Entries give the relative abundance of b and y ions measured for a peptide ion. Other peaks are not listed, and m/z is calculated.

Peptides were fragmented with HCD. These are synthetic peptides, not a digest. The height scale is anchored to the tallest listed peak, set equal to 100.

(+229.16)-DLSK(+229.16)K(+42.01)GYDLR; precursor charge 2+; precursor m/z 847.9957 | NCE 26
175.119	8	y1+
288.203	100	y2+
345.197	5	b1+
403.230	2	y3+
458.281	2	b2+
619.359	1	y8++
623.315	2	y5+
675.901	37	y9++
704.398	6	b8++
760.940	2	b9++
793.420	2	y6+
902.571	2	b4+
1129.698	1	b6+
1292.761	1	b7+
1350.794	2	y9+
1407.788	33	b8+
1520.872	2	b9+

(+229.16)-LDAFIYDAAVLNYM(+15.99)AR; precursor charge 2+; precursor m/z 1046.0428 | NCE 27
175.119	14	y1+
246.156	4	y2+
343.254	35	b1+
393.191	4	y3+
458.281	100	b2+
529.318	35	b3+
556.255	8	y4+
670.298	11	y5+
676.387	50	b4+
783.382	17	y6+
789.471	66	b5+
882.450	12	y7+
952.534	26	b6+
953.487	17	y8+
1024.524	83	y9+
1067.561	81	b7+
1138.598	14	b8+
1139.551	17	y10+
1209.635	15	b9+
1302.615	24	y11+
1308.704	18	b10+
1415.699	11	y12+
1421.788	7	b11+
1535.831	4	b12+
1562.767	7	y13+
1633.804	16	y14+
1748.831	6	y15+

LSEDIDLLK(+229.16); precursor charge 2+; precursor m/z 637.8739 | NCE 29
201.123	12	b2+
330.166	4	b3+
376.276	67	y1+
445.193	36	b4+
489.360	69	y2+
558.277	8	b5+
602.444	37	y3+
673.304	12	b6+
717.471	100	y4+
786.388	7	b7+
830.555	20	y5+
945.582	19	y6+
1074.624	8	y7+
1161.656	3	y8+

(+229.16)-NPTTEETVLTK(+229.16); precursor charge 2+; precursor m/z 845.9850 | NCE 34
344.213	100	b1+
376.276	29	y1+
441.266	4	b2+
477.323	30	y2+
542.314	7	b3+
590.407	28	y3+
643.361	6	b4+
674.382	3	y10++
689.476	9	y4+
772.404	8	b5+
790.524	12	y5+
901.446	8	b6+
919.566	7	y6+
1002.494	8	b7+
1048.609	5	y7+
1101.562	8	b8+
1149.656	4	y8+
1214.647	5	b9+
1250.704	2	y9+
1315.694	2	b10+
1347.757	16	y10+

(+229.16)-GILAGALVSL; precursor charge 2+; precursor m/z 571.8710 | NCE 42
132.102	10	y1+
219.134	20	y2+
287.192	4	b1+
400.276	15	b2+
513.360	18	b3+
584.397	15	b4+
641.418	68	b5+
712.456	100	b6+
825.540	25	b7+
924.608	1	b8+

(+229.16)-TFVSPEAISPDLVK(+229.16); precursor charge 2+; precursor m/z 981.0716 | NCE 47
331.218	100	b1+
376.276	52	y1+
475.344	15	y2+
478.286	88	b2+
577.355	37	b3+
588.428	16	y3+
664.387	25	b4+
703.455	2	y4+
800.508	7	y5+
887.540	3	y6+
890.482	12	b6+
961.519	6	b7+

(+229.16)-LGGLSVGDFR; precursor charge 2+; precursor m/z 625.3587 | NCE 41
175.119	22	y1+
297.156	3	y5++
322.187	100	y2+
343.254	11	b1+
400.276	5	b2+
457.297	12	b3+
494.236	1	y4+
570.381	11	b4+
593.304	1	y5+
657.413	19	b5+
680.336	2	y6+
756.482	3	b6+
813.503	4	b7+
850.442	1	y8+
907.463	8	y9+
928.530	17	b8+

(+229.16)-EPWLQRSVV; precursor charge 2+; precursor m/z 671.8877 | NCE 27
217.155	2	y2+
359.213	100	b1+
456.266	2	b2+
460.288	2	y4+
492.785	7	y8++
520.298	23	b6++
563.814	11	b7++
588.346	3	y5+
613.348	35	b8++
642.345	7	b3+
701.430	3	y6+
755.429	8	b4+
883.488	4	b5+
984.562	44	y8+

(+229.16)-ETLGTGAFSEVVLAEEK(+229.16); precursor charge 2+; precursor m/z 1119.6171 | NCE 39
359.213	97	b1+
376.276	100	y1+
460.260	96	b2+
505.318	78	y2+
573.345	67	b3+
630.366	60	b4+
634.361	53	y3+
705.398	81	y4+
731.414	44	b5+
788.435	43	b6+
818.482	78	y5+
859.472	74	b7+
917.551	55	y6+
1006.541	38	b8+
1016.619	23	y7+
1093.573	18	b9+
1145.661	14	y8+
1222.615	63	b10+
1232.694	27	y9+
1321.684	46	b11+
1379.762	17	y10+
1420.752	33	b12+
1450.799	7	y11+
1507.821	14	y12+
1533.836	14	b13+
1608.868	6	y13+
1665.890	14	y14+
1778.974	3	y15+

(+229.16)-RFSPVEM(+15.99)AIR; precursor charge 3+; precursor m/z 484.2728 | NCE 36
175.119	100	y1+
193.639	27	b1++
267.173	11	b2++
288.203	6	y2+
310.690	34	b3++
359.240	29	y3+
386.271	4	b1+
408.750	37	b5++
416.223	3	y7++
473.271	85	b6++
506.276	10	y4+
533.340	2	b2+
546.789	35	b7++
582.308	18	b8++
635.318	18	y5+
638.850	3	b9++
717.424	3	b4+
734.387	5	y6+
816.493	6	b5+
831.439	5	y7+
945.536	10	b6+
1163.608	1	b8+

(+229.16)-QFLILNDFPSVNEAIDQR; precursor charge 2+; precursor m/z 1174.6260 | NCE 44
175.119	23	y1+
303.178	100	y2+
358.229	95	b1+
418.204	3	y3+
505.297	87	b2+
531.289	1	y4+
602.326	10	y5+
618.381	65	b3+
731.465	27	b4+
844.549	8	b5+
845.411	2	y7+
944.480	2	y8+
958.592	3	b6+
1031.512	2	y9+
1073.619	12	b7+
1128.564	7	y10+
1220.688	2	b8+
1275.633	13	y11+
1390.660	1	y12+
1504.703	1	y13+
1617.787	1	y14+

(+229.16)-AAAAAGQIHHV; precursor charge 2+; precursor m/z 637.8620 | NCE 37
255.145	83	y2+
301.207	11	b1+
372.244	7	b2+
392.204	21	y3+
443.282	12	b3+
510.793	33	b9++
514.319	20	b4+
579.323	17	b10++
585.356	20	b5+
642.377	20	b6+
770.436	100	b7+
883.520	72	b8+
1020.579	21	b9+

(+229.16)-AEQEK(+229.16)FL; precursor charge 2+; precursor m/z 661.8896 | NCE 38
132.102	17	y1+
301.207	80	b1+
430.250	96	b2+
447.268	8	y5++
522.808	100	b5++
558.308	55	b3+
596.342	99	b6++
636.428	61	y3+
687.351	84	b4+
765.471	33	y4+
893.529	31	y5+
1022.572	36	y6+

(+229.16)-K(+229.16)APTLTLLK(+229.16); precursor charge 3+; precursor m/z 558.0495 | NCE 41
294.218	39	b1++
329.736	50	b2++
376.276	100	y1+
378.263	9	b3++
428.786	97	b4++
485.328	66	b5++
489.360	95	y2+
535.852	100	b6++
587.428	40	b1+
592.394	35	b7++
602.444	57	y3+
648.936	9	b8++
658.465	29	b2+
703.492	63	y4+
755.518	2	b3+
816.576	21	y5+
856.566	14	b4+
917.623	10	y6+
969.650	13	b5+
1014.676	33	y7+
1070.697	15	b6+
1085.713	15	y8+
1183.781	6	b7+
1296.865	3	b8+